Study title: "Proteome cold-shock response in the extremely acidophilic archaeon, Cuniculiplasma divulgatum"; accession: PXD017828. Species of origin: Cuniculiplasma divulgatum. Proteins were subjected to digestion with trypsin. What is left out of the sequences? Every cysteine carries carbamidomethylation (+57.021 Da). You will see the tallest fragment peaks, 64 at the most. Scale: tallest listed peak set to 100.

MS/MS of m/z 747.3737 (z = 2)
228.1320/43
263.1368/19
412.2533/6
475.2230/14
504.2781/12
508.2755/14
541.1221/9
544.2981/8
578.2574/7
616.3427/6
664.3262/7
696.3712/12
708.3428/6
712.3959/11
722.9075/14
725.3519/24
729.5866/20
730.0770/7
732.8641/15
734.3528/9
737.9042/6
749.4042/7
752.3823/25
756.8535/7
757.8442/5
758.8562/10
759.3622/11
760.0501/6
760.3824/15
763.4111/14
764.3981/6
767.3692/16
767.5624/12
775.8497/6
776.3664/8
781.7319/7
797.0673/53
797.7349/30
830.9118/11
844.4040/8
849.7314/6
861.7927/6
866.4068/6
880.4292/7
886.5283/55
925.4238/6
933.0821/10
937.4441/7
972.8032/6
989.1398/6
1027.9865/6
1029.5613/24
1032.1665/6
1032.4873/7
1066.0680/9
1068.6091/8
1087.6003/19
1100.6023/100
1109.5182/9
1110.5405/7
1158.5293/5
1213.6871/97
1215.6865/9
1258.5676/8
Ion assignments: 544.2981: y10++; 616.3427: y6; 763.4111: y7; 1087.6003: y10
Sequence: ENYPNIFGLVN[+0.9840]GR, probability 0.30